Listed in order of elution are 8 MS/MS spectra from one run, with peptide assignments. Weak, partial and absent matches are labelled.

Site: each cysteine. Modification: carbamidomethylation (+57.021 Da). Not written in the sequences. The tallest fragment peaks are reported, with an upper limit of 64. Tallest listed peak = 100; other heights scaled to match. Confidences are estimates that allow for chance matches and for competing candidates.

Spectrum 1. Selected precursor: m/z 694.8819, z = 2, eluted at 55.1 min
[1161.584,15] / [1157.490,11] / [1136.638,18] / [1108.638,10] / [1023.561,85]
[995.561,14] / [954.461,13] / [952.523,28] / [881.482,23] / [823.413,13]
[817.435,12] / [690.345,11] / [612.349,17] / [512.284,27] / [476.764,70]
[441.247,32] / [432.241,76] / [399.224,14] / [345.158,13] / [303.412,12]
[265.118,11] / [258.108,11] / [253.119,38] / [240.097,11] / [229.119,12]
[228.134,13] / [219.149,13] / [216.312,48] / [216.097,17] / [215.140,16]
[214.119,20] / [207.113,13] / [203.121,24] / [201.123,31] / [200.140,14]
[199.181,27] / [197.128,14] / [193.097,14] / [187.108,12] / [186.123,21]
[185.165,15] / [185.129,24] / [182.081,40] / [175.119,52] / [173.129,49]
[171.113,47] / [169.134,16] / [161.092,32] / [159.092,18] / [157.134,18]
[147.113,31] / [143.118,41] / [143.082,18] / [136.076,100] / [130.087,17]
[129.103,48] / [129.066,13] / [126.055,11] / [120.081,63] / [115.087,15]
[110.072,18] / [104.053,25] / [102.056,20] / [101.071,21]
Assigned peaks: 182.081 y1; 253.119 y2; 612.349 b5; 881.482 b8; 441.247 b8^2; 952.523 b9; 476.764 b9^2; 1023.561 b10; 512.284 b10^2; 1136.638 b11; 432.241 b8-H2O^2; 995.561 a10; 214.119 int. AAA; 102.056 E immonium; 136.076 Y immonium
Best hit: RIVNEPTAAALAY - 0.99
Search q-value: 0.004 | Cleavage: one end was not made by the enzyme

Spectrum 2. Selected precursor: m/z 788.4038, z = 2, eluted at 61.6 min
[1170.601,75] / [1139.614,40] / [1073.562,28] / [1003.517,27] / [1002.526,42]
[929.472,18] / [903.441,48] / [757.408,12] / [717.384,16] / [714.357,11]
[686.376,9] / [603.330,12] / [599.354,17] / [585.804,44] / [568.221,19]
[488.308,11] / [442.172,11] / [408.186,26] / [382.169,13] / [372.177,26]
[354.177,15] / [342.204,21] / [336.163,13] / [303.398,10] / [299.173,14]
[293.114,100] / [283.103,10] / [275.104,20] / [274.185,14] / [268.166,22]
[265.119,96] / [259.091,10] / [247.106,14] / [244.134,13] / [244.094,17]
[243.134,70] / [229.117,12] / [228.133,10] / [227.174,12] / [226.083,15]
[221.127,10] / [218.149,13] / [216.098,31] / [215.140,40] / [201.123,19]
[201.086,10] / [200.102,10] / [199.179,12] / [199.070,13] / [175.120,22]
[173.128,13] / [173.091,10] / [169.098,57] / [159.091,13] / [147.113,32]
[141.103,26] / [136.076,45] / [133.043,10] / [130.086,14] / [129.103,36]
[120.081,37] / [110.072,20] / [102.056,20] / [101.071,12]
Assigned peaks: 147.113 y1; 488.308 y4; 603.330 y5; 243.134 b2; 372.177 b3; 129.103 y1-H2O; 130.086 y1-NH3; 215.140 a2; 101.071 Q immonium; 102.056 E immonium
Best hit: LEEMAGTIQN(+0.98)DILK - 0.70

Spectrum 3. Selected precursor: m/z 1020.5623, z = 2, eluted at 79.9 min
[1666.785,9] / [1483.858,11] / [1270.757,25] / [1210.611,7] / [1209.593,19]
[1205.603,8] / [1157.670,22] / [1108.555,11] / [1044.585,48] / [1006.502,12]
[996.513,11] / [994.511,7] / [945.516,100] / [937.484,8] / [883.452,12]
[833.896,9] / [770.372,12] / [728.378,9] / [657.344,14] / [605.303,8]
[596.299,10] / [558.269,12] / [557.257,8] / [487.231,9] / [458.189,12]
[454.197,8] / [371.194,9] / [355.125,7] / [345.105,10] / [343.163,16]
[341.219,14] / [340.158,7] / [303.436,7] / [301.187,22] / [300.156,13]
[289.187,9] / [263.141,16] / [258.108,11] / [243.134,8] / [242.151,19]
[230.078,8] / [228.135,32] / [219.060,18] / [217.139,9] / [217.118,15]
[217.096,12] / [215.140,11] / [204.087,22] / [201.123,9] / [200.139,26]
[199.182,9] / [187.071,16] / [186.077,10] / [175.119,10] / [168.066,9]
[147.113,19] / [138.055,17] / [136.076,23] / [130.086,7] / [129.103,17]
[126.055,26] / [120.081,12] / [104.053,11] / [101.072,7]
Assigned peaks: 147.113 y1; 289.187 y3; 945.516 y9; 1044.585 y10; 1157.670 y11; 1270.757 y12; 1483.858 y15; 187.071 b2; 300.156 b3; 557.257 b5; 770.372 b8; 883.452 b9; 129.103 y1-H2O; 130.086 y1-NH3; 200.139 y2-H2O; 201.123 y2-NH3; 242.151 int. AVA; 343.163 int. EGGV; 371.194 int. ELQ; 487.231 int. PQNF; 558.269 int. PQNFA; 101.072 Q immonium; 120.081 F immonium
Best hit: GELQEGGVLIVPQNFAVAAK - 0.90
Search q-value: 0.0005 | Cleavage: one end was not made by the enzyme

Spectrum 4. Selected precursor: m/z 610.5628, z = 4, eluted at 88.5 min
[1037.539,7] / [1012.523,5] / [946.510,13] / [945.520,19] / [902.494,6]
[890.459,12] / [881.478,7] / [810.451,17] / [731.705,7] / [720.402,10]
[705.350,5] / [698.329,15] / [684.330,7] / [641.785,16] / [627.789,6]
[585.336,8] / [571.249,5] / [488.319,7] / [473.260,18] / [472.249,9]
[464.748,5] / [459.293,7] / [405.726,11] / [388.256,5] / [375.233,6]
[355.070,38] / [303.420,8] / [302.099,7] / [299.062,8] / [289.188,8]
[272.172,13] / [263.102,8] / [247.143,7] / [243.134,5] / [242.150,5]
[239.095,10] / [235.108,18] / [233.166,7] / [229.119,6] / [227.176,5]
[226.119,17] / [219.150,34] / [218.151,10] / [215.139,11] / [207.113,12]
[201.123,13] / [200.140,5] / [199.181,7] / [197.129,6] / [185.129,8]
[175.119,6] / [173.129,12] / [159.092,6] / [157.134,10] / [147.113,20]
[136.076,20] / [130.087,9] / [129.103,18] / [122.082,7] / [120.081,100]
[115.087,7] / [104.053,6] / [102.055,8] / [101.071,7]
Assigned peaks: 147.113 y1; 218.151 y2; 289.188 y3; 388.256 y4; 459.293 y5; 720.402 y7; 945.520 y9; 473.260 y9^2; 946.510 y18^2; 247.143 b2; 129.103 y1-H2O; 130.087 y1-NH3; 200.140 y2-H2O; 201.123 y2-NH3; 464.748 y9-NH3^2; 219.150 a2; 242.150 int. AVA; 302.099 int. DGE; 101.071 Q immonium; 102.055 E immonium; 120.081 F immonium
Best hit: VFDGELQEGGVLIVPQNFAVAAK with a calcium ion in place of two protons (+37.947 Da) (unlocalised) - 0.40

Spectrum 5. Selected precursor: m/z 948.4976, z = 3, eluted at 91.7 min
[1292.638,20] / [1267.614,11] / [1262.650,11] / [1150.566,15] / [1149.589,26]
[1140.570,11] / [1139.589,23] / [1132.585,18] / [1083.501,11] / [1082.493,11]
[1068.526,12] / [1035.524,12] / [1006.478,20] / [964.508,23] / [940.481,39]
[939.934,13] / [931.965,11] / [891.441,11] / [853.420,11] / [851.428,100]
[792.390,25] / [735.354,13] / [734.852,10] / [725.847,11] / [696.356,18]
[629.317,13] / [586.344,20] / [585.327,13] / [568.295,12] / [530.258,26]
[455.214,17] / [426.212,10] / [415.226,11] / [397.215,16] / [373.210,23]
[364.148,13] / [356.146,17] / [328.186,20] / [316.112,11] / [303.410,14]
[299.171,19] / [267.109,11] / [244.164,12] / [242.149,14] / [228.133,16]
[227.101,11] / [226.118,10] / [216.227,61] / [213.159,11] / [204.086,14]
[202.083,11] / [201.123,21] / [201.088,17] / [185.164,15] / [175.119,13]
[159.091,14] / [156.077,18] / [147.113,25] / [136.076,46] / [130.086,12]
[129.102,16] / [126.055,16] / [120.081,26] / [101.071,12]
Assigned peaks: 156.077 y1; 397.215 y3; 851.428 y7; 426.212 y7^2; 964.508 y8; 1035.524 y9; 1149.589 y10; 1262.650 y11; 1068.526 b10; 1139.589 b11; 1267.614 b13; 734.852 b15^2; 940.481 b19^2; 267.109 y2-NH3; 1132.585 y10-NH3; 725.847 b15-H2O^2; 931.965 b19-NH3^2; 242.149 int. LAG; 299.171 int. NLA; 356.146 int. PEE; 568.295 int. PEEVI; 696.356 int. PEEVIQ; 101.071 Q immonium; 735.354 b15^2 isotope
Best hit: TNDRPSIGNLAGANSLLNALPEEVIQH - 0.90
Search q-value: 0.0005 | Cleavage: one end was not made by the enzyme

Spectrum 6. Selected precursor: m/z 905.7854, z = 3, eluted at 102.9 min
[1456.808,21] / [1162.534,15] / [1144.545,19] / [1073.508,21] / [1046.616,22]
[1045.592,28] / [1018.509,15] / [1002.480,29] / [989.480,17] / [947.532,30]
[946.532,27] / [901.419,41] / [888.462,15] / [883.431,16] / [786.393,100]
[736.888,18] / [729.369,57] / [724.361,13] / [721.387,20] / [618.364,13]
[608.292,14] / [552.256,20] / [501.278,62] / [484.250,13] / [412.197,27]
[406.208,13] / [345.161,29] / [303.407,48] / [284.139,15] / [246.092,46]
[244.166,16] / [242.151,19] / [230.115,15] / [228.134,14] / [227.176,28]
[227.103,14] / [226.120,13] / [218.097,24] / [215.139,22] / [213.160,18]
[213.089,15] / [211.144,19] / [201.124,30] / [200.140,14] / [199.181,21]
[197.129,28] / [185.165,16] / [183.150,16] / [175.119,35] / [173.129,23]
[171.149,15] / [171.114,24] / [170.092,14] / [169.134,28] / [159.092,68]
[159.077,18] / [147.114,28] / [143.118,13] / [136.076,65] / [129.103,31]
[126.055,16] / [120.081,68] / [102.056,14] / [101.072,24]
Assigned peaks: none
Best hit: no peptide assigned

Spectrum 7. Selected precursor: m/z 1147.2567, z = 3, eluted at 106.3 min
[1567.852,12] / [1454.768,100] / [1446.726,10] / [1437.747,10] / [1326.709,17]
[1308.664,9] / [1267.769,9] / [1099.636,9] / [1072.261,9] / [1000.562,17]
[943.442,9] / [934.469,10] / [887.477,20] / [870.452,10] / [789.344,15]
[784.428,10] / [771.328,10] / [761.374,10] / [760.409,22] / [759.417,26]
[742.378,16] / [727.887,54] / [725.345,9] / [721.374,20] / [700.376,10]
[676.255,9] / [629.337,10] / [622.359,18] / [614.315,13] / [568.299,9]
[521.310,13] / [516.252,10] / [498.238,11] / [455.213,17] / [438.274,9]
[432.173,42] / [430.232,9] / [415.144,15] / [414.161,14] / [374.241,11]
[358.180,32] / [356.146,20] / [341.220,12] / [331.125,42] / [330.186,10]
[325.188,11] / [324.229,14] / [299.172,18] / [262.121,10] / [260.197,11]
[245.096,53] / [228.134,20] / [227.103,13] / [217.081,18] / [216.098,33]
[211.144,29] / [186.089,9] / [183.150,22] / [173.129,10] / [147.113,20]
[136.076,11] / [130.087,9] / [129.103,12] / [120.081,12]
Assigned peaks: 147.113 y1; 260.197 y2; 374.241 y3; 521.310 y4; 622.359 y5; 759.417 y6; 887.477 y7; 1000.562 y8; 1099.636 y9; 1454.768 y12; 727.887 y12^2; 1567.852 y13; 784.428 y13^2; 216.098 b2; 331.125 b3; 432.173 b4; 789.344 b7; 129.103 y1-H2O; 130.087 y1-NH3; 870.452 y7-NH3; 1437.747 y12-NH3; 414.161 b4-H2O; 415.144 b4-NH3; 725.345 b7-CH4SO; 183.150 int. LP-CO; 186.089 int. AN; 211.144 int. LP; 217.081 int. DT; 227.103 int. PE; 228.134 int. NL; 245.096 int. PM(+15.99); 262.121 int. FN; 341.220 int. VIQ; 356.146 int. PEE; 358.180 int. PM(+15.99)I; 455.213 int. PEEV; 516.252 int. PM(+15.99)IGT; 568.299 int. PEEVI; 629.337 int. PM(+15.99)IGTL; 120.081 F immonium
Best hit: TNDTPM(+15.99)IGTLAGANSLLN(+0.98)ALPEEVIQHTFNLK - 0.40; alternatively TNDTPM(+15.99)IGTLAGAN(+0.98)SLLNALPEEVIQHTFNLK - 0.35; alternatively TNDTPM(+15.99)IGTLAGANSLLNALPEEVIQHTFNLK at M+1 - 0.15

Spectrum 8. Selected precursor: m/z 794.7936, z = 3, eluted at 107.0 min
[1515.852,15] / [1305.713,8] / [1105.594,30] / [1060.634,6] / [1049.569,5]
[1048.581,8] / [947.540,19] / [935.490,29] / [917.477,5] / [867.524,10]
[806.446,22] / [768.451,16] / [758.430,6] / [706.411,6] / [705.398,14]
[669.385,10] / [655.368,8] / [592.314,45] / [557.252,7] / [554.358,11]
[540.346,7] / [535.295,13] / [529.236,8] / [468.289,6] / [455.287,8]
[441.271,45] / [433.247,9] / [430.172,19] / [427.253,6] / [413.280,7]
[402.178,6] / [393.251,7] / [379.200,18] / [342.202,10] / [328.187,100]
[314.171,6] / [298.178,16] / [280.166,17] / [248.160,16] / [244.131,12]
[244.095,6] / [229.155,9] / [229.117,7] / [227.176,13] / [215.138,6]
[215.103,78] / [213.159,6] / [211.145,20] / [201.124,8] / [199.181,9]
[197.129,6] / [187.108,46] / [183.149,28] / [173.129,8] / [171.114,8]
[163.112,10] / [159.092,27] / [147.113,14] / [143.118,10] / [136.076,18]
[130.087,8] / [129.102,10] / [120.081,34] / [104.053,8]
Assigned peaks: none
Best hit: unassigned

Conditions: The protease used was trypsin. Fragmentation type: HCD.